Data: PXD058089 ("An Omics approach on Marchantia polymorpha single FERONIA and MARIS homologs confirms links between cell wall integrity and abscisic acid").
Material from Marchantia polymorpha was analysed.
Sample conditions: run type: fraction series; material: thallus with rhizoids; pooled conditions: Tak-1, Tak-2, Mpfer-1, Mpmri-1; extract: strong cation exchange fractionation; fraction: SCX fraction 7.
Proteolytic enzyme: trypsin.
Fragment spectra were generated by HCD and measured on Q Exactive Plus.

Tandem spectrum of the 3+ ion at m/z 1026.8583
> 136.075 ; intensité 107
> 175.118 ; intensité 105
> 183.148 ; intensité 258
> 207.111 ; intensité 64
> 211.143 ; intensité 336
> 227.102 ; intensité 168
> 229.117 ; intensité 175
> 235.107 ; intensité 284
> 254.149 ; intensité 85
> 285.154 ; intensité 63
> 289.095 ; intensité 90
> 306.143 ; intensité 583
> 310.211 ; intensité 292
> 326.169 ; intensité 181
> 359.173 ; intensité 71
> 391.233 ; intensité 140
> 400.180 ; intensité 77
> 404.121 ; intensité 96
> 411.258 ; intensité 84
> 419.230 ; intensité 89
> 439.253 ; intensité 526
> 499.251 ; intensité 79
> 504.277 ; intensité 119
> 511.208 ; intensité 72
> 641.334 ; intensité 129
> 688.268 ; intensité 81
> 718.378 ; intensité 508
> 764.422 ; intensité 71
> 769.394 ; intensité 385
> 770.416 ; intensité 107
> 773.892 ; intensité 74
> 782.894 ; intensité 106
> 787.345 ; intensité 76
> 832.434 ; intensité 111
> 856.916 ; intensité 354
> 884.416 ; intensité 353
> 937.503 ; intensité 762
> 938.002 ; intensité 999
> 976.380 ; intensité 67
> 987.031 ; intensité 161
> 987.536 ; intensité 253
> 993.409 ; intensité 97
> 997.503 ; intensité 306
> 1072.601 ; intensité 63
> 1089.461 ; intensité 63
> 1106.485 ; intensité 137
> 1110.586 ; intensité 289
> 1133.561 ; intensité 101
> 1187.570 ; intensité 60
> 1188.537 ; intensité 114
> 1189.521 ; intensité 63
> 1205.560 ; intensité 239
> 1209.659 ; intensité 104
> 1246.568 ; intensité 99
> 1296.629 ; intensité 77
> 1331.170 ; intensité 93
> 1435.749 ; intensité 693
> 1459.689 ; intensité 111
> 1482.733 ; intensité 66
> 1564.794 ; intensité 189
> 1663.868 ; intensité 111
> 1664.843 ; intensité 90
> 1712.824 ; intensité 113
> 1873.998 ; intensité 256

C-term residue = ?
Residue: arginine (R).

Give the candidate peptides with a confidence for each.
YAAIC[Carbamidomethyl]QDNGLVPIVEPEVLLDGAHSIER (very high)

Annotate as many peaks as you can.
- imm(Y), 136.075
- y1, 175.118
- int. PI-CO, 183.148
- a2, 207.111
- int. PI, 211.143
- int. EP, 227.102
- int. VE, 229.117
- b2, 235.107
- int. NGL, 285.154
- int. C[Carbamidomethyl]Q, 289.095
- b3, 306.143
- int. LVP, 310.211
- int. VEP, 326.169
- a4, 391.233
- int. DNGL, 400.180
- int. C[Carbamidomethyl]QD, 404.121
- b4, 419.230
- int. PIVE, 439.253
- y9²⁺, 499.251
- y4, 504.277
- y5, 641.334
- y13²⁺, 718.378
- y7, 769.394
- y14-H2O²⁺, 773.892
- y14²⁺, 782.894
- y15²⁺, 832.434
- y8, 884.416
- y17²⁺, 937.503
- y17²⁺ M+1, 938.002
- b9-NH3, 976.380
- y18²⁺, 987.031
- y18²⁺ M+1, 987.536
- b9, 993.409
- y9, 997.503
- b10-NH3, 1089.461
- b10, 1106.485
- y10, 1110.586
- b11-NH3, 1188.537
- b11, 1205.560
- y11, 1209.659
- y13, 1435.749
- y14, 1564.794
- y15, 1663.868
- y17, 1873.998

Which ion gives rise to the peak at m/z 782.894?
m/z 782.894 represents y14²⁺, namely the last 14 residues (EPEVLLDGAHSIER), charge 2+.

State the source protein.
Fructose-bisphosphate aldolase (AXG93_3457s1020, A0A176VZC8), residues 209 to 236 (not unique: other genes encoding it, 1).

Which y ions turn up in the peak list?
y1, y4, y5, y7, y8, y9, y10, y11, y13, y14, y15, y17 and y18.